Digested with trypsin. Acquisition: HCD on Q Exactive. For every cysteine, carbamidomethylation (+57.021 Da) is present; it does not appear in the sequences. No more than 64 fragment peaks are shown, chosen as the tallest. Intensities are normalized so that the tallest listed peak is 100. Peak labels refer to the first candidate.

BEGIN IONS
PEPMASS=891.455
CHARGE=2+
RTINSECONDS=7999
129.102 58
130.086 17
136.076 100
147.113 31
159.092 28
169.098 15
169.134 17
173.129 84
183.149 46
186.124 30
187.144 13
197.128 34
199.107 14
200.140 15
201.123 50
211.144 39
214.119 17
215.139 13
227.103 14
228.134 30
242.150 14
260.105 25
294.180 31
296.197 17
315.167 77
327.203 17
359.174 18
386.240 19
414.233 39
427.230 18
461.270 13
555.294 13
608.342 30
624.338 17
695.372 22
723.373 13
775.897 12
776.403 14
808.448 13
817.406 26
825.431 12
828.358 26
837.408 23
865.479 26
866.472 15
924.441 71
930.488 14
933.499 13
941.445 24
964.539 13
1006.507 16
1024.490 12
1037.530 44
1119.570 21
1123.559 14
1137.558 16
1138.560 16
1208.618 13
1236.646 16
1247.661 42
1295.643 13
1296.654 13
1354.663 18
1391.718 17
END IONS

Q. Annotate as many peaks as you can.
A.
  147.113 y1 +K
  294.180 y2 +F
  608.342 y5 +NTV
  723.373 y6 +D
  837.408 y7 +N
  924.441 y8 +S
  1037.530 y9 +I
  1247.661 y11 +PL
  624.338 y11²⁺
  1391.718 y13 +GS
  228.134 b2 +QV
  129.102 y1-H2O
  130.086 y1-NH3
  200.140 a2
  315.167 int(ISN)
  136.076 imm Y

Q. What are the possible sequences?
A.
1. QVYGSPLISNDNTVFK | 99%

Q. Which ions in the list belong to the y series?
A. y1, y2, y5, y6, y7, y8, y9, y11 and y13.

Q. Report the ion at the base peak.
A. The identity of the m/z 136.076 peak is imm Y: the immonium ion of tyrosine.